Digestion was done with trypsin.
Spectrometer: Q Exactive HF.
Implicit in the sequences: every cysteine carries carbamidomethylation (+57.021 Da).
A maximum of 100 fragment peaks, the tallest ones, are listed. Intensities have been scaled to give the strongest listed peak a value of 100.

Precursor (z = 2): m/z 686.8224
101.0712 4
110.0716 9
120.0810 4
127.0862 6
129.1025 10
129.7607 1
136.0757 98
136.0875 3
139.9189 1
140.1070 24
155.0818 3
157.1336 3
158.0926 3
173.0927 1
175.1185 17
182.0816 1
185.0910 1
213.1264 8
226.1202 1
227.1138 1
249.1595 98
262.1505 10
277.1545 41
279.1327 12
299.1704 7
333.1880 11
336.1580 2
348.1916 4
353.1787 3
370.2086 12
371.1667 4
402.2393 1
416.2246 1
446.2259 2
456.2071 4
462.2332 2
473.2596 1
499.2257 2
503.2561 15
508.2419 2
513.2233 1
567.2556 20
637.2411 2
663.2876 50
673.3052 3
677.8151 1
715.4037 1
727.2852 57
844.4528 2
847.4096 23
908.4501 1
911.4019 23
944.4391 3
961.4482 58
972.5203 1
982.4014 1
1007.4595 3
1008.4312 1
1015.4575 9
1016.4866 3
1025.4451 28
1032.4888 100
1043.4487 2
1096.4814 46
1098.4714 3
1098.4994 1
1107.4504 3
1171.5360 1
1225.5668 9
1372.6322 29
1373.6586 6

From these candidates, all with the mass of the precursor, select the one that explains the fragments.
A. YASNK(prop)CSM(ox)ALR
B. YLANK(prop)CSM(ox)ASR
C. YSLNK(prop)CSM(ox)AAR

Pick B, YLANK(prop)CSM(ox)ASR. b and y ions matched to peaks: 1 for A, 13 for B and 1 for C.

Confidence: 0.90
Fragment matches: immonium Y at 136.0757; y1-NH3 at 158.0926; y1 at 175.1185; a2 at 249.1595; y2 at 262.1505; b2 at 277.1545; int NK(prop) at 299.1704; y3 at 333.1880; b3 at 348.1916; int ANK(prop) at 370.2086; y4-CH4SO at 416.2246; y7(2+) at 456.2071; b4 at 462.2332; y5-CH4SO at 503.2561; y8(2+) at 513.2233; y5 at 567.2556; y6-CH4SO at 663.2876; prec-H2O(2+) at 677.8151; y6 at 727.2852; y7-CH4SO at 847.4096; y7 at 911.4019; y8-CH4SO at 961.4482; y8-NH3 at 1008.4312; y8 at 1025.4451; y9-CH4SO at 1032.4888; y9 at 1096.4814; prec at 1372.6322